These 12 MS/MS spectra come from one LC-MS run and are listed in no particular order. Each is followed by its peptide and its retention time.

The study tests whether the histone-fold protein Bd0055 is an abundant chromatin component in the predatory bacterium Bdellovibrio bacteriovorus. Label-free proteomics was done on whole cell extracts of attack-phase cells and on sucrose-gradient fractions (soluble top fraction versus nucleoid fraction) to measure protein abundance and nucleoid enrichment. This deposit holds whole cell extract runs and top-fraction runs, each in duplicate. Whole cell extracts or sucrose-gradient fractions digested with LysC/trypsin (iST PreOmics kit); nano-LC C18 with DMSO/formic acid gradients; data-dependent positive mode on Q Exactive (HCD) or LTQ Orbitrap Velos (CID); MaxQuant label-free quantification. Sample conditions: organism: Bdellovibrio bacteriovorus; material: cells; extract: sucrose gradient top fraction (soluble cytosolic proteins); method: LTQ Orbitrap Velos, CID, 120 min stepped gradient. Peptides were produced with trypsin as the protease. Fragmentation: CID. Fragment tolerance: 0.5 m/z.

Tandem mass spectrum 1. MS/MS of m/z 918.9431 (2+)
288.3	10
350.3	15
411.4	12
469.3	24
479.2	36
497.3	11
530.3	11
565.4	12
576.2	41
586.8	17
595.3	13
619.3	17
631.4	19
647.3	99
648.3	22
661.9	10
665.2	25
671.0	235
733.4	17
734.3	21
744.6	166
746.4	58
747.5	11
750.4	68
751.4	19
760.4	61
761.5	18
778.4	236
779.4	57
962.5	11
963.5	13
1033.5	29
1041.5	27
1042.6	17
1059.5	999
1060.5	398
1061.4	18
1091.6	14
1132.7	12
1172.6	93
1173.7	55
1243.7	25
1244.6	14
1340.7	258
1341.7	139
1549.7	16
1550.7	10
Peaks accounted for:
m/z 746.4: y6
m/z 1059.5: y9 +PTD
m/z 1172.6: y10 +L
m/z 1243.7: y11 +A
m/z 1340.7: y12 +P
m/z 671.0: y12²⁺
m/z 744.6: y13²⁺ +F
m/z 497.3: b4
m/z 665.2: b6 +PA
m/z 778.4: b7 +L
m/z 1549.7: b14
m/z 1041.5: y9-H2O
m/z 479.2: b4-H2O
m/z 576.2: b5-H2O
m/z 647.3: b6-H2O
m/z 760.4: b7-H2O
m/z 469.3: a4
m/z 750.4: a7
m/z 747.5: y6 M+1
m/z 761.5: b7-H2O M+1
m/z 779.4: b7 M+1
m/z 1060.5: y9 M+1
m/z 1173.7: y10 M+1
m/z 1244.6: y11 M+1
m/z 1341.7: y12 M+1
m/z 1550.7: b14 M+1
Proposed peptide: EGYFPALPTDSQQDLR, secure
Retention time: 117.1 min

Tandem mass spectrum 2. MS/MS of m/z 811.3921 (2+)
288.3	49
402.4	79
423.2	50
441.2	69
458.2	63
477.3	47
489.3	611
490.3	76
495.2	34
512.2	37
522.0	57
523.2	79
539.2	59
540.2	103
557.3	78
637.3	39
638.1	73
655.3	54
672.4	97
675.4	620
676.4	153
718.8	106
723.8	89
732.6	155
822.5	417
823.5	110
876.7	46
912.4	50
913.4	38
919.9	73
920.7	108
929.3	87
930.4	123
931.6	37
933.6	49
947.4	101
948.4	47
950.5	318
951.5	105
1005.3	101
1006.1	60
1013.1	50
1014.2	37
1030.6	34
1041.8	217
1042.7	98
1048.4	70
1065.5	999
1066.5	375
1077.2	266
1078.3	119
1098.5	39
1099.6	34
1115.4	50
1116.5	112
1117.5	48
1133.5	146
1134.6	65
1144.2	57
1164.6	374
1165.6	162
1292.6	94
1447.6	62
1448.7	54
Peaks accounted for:
m/z 288.3: y2 +IR
m/z 402.4: y3 +N
m/z 489.3: y4 +S
m/z 675.4: y5 +W
m/z 822.5: y6 +F
m/z 950.5: y7 +Q
m/z 1065.5: y8 +D
m/z 1164.6: y9 +V
m/z 1292.6: y10 +Q
m/z 732.6: y12²⁺ +GN
m/z 458.2: b5
m/z 557.3: b6 +V
m/z 672.4: b7 +D
m/z 947.4: b9 +QF
m/z 1133.5: b10 +W
m/z 1447.6: b13 +SNI
m/z 933.6: y7-NH3
m/z 1048.4: y8-NH3
m/z 441.2: b5-NH3
m/z 539.2: b6-H2O
m/z 540.2: b6-NH3
m/z 655.3: b7-NH3
m/z 929.3: b9-H2O
m/z 930.4: b9-NH3
m/z 1115.4: b10-H2O
m/z 1116.5: b10-NH3
m/z 490.3: y4 M+1
m/z 676.4: y5 M+1
m/z 823.5: y6 M+1
m/z 931.6: b9-NH3 M+1
m/z 948.4: b9 M+1
m/z 951.5: y7 M+1
m/z 1066.5: y8 M+1
m/z 1117.5: b10-NH3 M+1
m/z 1134.6: b10 M+1
m/z 1165.6: y9 M+1
m/z 1448.7: b13 M+1
Proposed peptide: SAGNQVDQFWSNIR, secure
Retention time: 114.8 min

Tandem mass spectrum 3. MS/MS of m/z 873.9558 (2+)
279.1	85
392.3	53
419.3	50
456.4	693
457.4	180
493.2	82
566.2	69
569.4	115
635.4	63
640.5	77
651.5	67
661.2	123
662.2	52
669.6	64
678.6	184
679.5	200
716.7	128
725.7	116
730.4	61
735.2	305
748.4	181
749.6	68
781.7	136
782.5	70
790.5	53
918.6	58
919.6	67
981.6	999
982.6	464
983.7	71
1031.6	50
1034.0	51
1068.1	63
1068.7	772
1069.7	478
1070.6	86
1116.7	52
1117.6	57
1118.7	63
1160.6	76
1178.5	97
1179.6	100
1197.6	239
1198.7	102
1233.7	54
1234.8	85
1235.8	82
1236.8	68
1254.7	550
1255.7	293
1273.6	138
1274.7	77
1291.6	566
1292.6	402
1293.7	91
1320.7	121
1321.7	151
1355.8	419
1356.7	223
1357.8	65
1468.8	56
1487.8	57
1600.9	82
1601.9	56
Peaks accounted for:
m/z 456.4: y4
m/z 569.4: y5 +L
m/z 640.5: y6 +A
m/z 981.6: y9 +PDE
m/z 1068.7: y10 +S
m/z 1197.6: y11 +E
m/z 1254.7: y12 +G
m/z 1355.8: y13 +T
m/z 678.6: y13²⁺
m/z 1468.8: y14 +I
m/z 735.2: y14²⁺
m/z 279.1: b2 +MF
m/z 392.3: b3 +I
m/z 493.2: b4 +T
m/z 679.5: b6 +GE
m/z 1178.5: b11
m/z 1291.6: b12 +L
m/z 1487.8: b14 +PV
m/z 1600.9: b15 +L
m/z 1179.6: y11-H2O
m/z 669.6: y13-H2O²⁺
m/z 661.2: b6-H2O
m/z 748.4: b7-H2O
m/z 1160.6: b11-H2O
m/z 1273.6: b12-H2O
m/z 651.5: a6
m/z 457.4: y4 M+1
m/z 662.2: b6-H2O M+1
m/z 749.6: b7-H2O M+1
m/z 982.6: y9 M+1
m/z 1069.7: y10 M+1
m/z 1198.7: y11 M+1
m/z 1255.7: y12 M+1
m/z 1274.7: b12-H2O M+1
m/z 1292.6: b12 M+1
m/z 1356.7: y13 M+1
m/z 1601.9: b15 M+1
Proposed peptide: MFITGESPDEALPVLK, secure
Retention time: 121.9 min

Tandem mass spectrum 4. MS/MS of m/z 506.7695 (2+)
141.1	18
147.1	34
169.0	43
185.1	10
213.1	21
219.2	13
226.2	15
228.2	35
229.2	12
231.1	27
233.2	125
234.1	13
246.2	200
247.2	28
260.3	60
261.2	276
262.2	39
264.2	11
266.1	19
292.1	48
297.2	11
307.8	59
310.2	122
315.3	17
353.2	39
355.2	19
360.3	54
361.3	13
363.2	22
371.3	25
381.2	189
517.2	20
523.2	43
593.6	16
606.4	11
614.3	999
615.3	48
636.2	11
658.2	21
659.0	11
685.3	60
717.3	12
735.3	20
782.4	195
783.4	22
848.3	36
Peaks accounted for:
m/z 147.1: y1 +K
m/z 260.3: y2 +I
m/z 517.2: y4 +QE
m/z 614.3: y5 +P
m/z 307.8: y5²⁺
m/z 685.3: y6 +A
m/z 782.4: y7 +P
m/z 231.1: b2 +ET
m/z 213.1: b2-H2O
m/z 310.2: b3-H2O
m/z 381.2: b4-H2O
m/z 848.3: b8-H2O
m/z 615.3: y5 M+1
m/z 783.4: y7 M+1
Proposed peptide: ETPAPQEIK, secure
Retention time: 42.0 min

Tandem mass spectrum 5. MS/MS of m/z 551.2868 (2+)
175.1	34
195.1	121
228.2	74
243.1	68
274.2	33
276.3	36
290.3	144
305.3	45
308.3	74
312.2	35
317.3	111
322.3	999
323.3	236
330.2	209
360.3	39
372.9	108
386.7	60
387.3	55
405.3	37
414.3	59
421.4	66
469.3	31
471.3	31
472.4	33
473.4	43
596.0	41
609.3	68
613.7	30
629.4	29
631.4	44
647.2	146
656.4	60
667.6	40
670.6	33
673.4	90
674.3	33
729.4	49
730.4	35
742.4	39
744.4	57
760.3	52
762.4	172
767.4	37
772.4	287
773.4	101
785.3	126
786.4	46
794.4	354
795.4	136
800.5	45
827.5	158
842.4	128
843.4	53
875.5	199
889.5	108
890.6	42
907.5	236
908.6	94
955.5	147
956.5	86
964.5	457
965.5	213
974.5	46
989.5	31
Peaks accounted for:
m/z 317.3: y3 +GLK
m/z 609.3: y5 +YE
m/z 305.3: y5²⁺
m/z 794.4: y7 +GQ
m/z 907.5: y8 +I
m/z 964.5: y9 +G
m/z 195.1: b2 +HG
m/z 308.3: b3 +I
m/z 656.4: b6 +GQY
m/z 785.3: b7 +E
m/z 842.4: b8 +G
m/z 955.5: b9 +L
m/z 243.1: y2-NH3
m/z 889.5: y8-H2O
m/z 290.3: b3-H2O
m/z 767.4: b7-H2O
m/z 786.4: b7 M+1
m/z 795.4: y7 M+1
m/z 843.4: b8 M+1
m/z 908.6: y8 M+1
m/z 956.5: b9 M+1
m/z 965.5: y9 M+1
Proposed peptide: HGIGQYEGLK, secure
Retention time: 47.6 min

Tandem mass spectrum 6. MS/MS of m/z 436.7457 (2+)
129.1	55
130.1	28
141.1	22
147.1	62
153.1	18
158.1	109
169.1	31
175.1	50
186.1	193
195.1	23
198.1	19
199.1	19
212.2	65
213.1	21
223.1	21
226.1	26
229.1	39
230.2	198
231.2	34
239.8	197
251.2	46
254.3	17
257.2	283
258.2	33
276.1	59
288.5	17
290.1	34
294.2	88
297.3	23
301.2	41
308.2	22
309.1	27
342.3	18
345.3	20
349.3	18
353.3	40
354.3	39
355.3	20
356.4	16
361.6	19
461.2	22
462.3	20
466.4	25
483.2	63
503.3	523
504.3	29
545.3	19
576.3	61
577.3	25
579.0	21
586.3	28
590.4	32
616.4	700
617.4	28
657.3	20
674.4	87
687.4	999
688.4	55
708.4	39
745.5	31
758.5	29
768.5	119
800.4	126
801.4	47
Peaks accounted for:
m/z 147.1: y1 +K
m/z 276.1: y2 +E
m/z 503.3: y4 +LN
m/z 616.4: y5 +L
m/z 687.4: y6 +A
m/z 758.5: y7 +A
m/z 186.1: b2 +NA
m/z 257.2: b3 +A
m/z 483.2: b5 +LL
m/z 129.1: y1-H2O
m/z 169.1: b2-NH3
m/z 708.4: b7-H2O
m/z 158.1: a2
m/z 229.1: a3
m/z 504.3: y4 M+1
m/z 617.4: y5 M+1
m/z 688.4: y6 M+1
Proposed peptide: NAALLNEK, secure
Retention time: 42.0 min

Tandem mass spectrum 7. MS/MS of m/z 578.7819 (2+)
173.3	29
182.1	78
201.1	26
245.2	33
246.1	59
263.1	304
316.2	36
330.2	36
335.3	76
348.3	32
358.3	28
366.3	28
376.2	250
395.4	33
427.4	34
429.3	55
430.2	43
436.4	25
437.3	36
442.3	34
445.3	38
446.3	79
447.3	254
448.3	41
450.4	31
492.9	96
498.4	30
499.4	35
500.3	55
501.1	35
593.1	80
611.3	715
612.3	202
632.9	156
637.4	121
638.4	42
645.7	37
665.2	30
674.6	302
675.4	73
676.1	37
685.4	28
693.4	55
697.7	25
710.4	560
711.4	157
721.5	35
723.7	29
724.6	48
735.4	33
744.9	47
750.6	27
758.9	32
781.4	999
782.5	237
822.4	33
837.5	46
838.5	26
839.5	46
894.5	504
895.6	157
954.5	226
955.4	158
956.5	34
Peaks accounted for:
m/z 335.3: y3 +TSK
m/z 611.3: y5 +FE
m/z 710.4: y6 +V
m/z 781.4: y7 +A
m/z 894.5: y8 +I
m/z 263.1: b2 +DM(ox)
m/z 376.2: b3 +I
m/z 447.3: b4 +A
m/z 822.4: b7 +VFE
m/z 446.3: y4-H2O
m/z 245.2: b2-H2O
m/z 358.3: b3-H2O
m/z 429.3: b4-H2O
m/z 348.3: a3
m/z 448.3: b4 M+1
m/z 612.3: y5 M+1
m/z 711.4: y6 M+1
m/z 782.5: y7 M+1
m/z 895.6: y8 M+1
Proposed peptide: DM(ox)IAVFETSK, secure
Retention time: 88.7 min

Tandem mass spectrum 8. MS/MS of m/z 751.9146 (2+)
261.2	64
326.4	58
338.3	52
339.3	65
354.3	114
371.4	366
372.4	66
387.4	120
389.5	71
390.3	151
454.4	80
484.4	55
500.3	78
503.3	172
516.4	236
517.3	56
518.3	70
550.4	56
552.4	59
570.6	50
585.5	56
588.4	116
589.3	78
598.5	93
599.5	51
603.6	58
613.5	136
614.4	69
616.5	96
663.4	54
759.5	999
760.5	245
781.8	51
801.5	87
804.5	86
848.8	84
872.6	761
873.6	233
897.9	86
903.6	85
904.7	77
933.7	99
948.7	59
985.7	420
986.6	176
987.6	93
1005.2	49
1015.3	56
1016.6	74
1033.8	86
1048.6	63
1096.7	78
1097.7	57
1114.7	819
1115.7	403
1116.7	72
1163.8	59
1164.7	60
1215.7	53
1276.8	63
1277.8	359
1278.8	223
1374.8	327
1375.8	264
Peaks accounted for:
m/z 387.4: y3 +VLR
m/z 516.4: y4 +E
m/z 759.5: y7 +GGE
m/z 872.6: y8 +L
m/z 985.7: y9 +L
m/z 1114.7: y10 +E
m/z 1277.8: y11 +Y
m/z 1374.8: y12 +P
m/z 389.5: b3 +KPY
m/z 518.3: b4 +E
m/z 801.5: b7 +LLG
m/z 987.6: b9 +GE
m/z 1116.7: b10 +E
m/z 1215.7: b11 +V
m/z 484.4: y9-H2O²⁺
m/z 1096.7: y10-H2O
m/z 500.3: b4-H2O
m/z 613.5: b5-H2O
m/z 603.6: a5
m/z 371.4: b3-H2O or y7-H2O²⁺
m/z 517.3: y4 M+1
m/z 760.5: y7 M+1
m/z 873.6: y8 M+1
m/z 986.6: y9 M+1
m/z 1115.7: y10 M+1
m/z 1278.8: y11 M+1
m/z 1375.8: y12 M+1
Proposed peptide: KPYELLGGEEVLR, secure
Retention time: 93.5 min

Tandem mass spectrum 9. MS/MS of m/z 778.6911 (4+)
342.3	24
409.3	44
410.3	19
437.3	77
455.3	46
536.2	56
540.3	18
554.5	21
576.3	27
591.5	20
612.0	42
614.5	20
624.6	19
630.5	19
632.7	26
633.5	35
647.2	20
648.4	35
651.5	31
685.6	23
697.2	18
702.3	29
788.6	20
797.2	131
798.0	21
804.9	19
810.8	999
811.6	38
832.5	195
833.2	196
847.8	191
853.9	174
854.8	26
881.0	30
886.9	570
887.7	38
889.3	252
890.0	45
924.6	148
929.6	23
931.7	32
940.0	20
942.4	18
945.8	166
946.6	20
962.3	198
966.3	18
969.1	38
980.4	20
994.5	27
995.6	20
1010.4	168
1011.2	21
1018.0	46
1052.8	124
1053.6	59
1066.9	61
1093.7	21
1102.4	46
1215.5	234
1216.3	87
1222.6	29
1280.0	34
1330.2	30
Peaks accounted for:
m/z 576.3: y10²⁺
m/z 797.2: y14²⁺
m/z 945.8: y17²⁺ +LLA
m/z 1010.4: y18²⁺ +E
m/z 1066.9: y19²⁺ +L
m/z 1102.4: y20²⁺ +A
m/z 1215.5: y22²⁺ +PE
m/z 810.8: y22³⁺
m/z 1280.0: y23²⁺ +E
m/z 853.9: y23³⁺
m/z 886.9: y24³⁺ +V
m/z 342.3: b3 +EVL
m/z 455.3: b4 +I
m/z 554.5: b5 +V
m/z 980.4: b9
m/z 1093.7: b10 +L
m/z 1222.6: b11 +E
m/z 924.6: b17²⁺
m/z 437.3: b4-H2O
m/z 832.5: y15²⁺ or y7-H2O
m/z 847.8: y23-H2O³⁺ or y23-NH3³⁺
m/z 889.3: y16²⁺ or b16²⁺
m/z 962.3: y26³⁺ or b9-H2O
Proposed peptide: EVLIVEPEALELLAQEALSDVSHLLRPK, secure
Retention time: 139.5 min

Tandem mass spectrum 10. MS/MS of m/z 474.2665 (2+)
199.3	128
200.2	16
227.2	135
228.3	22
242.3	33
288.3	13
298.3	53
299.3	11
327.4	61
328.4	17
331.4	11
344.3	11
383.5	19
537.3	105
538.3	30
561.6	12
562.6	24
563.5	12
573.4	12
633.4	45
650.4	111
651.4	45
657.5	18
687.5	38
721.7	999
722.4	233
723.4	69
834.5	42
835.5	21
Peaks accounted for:
m/z 537.3: y5
m/z 650.4: y6 +L
m/z 721.7: y7 +A
m/z 834.5: y8 +L
m/z 227.2: b2 +IL
m/z 298.3: b3 +A
m/z 687.5: b6 +LEM(ox)
m/z 633.4: y6-NH3
m/z 199.3: a2
m/z 538.3: y5 M+1
m/z 651.4: y6 M+1
m/z 835.5: y8 M+1
Proposed peptide: ILALEM(ox)GGK, secure
Retention time: 61.7 min

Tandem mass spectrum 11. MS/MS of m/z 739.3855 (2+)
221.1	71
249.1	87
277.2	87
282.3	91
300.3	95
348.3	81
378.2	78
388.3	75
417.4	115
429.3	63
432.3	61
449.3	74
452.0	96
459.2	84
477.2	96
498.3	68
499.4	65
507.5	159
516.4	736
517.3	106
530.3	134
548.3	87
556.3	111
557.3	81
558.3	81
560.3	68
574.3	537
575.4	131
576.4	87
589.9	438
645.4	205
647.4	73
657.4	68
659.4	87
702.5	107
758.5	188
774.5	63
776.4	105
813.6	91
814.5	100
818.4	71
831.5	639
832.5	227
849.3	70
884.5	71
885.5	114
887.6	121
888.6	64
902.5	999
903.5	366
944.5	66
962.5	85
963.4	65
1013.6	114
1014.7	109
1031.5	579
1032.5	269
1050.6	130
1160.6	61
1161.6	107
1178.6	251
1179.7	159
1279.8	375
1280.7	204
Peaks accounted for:
m/z 417.4: y3 +NRK
m/z 516.4: y4 +V
m/z 645.4: y5 +E
m/z 702.5: y6 +G
m/z 831.5: y7 +E
m/z 902.5: y8 +A
m/z 452.0: y8²⁺
m/z 1031.5: y9 +E
m/z 1178.6: y10 +F
m/z 589.9: y10²⁺
m/z 1279.8: y11 +T
m/z 300.3: b3 +VVT
m/z 576.4: b5 +FE
m/z 647.4: b6 +A
m/z 776.4: b7 +E
m/z 962.5: b9 +GE
m/z 498.3: y4-H2O
m/z 884.5: y8-H2O
m/z 885.5: y8-NH3
m/z 1013.6: y9-H2O
m/z 507.5: y9-H2O²⁺
m/z 1160.6: y10-H2O
m/z 1161.6: y10-NH3
m/z 282.3: b3-H2O
m/z 429.3: b4-H2O
m/z 758.5: b7-H2O
m/z 944.5: b9-H2O
m/z 548.3: a5
m/z 517.3: y4 M+1
m/z 832.5: y7 M+1
m/z 903.5: y8 M+1
m/z 963.4: b9 M+1
m/z 1032.5: y9 M+1
m/z 1179.7: y10 M+1
m/z 1280.7: y11 M+1
Proposed peptide: VVTFEAEGEVNRK, secure
Retention time: 57.6 min

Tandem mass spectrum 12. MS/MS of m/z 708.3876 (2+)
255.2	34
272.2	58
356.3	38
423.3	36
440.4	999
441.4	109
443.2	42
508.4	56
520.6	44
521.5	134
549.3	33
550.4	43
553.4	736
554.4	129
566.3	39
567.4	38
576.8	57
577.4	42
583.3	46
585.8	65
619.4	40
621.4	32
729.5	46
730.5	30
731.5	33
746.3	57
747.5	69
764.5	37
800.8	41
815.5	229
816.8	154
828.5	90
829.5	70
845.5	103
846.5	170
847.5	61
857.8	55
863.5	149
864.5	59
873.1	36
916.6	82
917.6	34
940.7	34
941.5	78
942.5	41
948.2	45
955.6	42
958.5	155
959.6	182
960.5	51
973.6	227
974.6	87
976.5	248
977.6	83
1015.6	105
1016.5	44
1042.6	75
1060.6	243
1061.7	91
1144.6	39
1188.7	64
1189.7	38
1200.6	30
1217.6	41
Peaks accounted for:
m/z 272.2: y2 +PR
m/z 440.4: y4 +PA
m/z 553.4: y5 +L
m/z 815.5: y7 +YV
m/z 916.6: y8 +T
m/z 973.6: y9 +G
m/z 1060.6: y10 +S
m/z 1188.7: y11 +Q
m/z 356.3: b3 +INQ
m/z 443.2: b4 +S
m/z 764.5: b7 +GTY
m/z 863.5: b8 +V
m/z 976.5: b9 +L
m/z 1144.6: b11 +PA
m/z 255.2: y2-NH3
m/z 423.3: y4-NH3
m/z 955.6: y9-H2O
m/z 1042.6: y10-H2O
m/z 583.3: b6-H2O
m/z 746.3: b7-H2O
m/z 845.5: b8-H2O
m/z 846.5: b8-NH3
m/z 958.5: b9-H2O
m/z 959.6: b9-NH3
m/z 441.4: y4 M+1
m/z 554.4: y5 M+1
m/z 847.5: b8-NH3 M+1
m/z 864.5: b8 M+1
m/z 917.6: y8 M+1
m/z 960.5: b9-NH3 M+1
m/z 974.6: y9 M+1
m/z 977.6: b9 M+1
m/z 1061.7: y10 M+1
m/z 1189.7: y11 M+1
Proposed peptide: INQSGTYVLPAPR, secure
Retention time: 81.2 min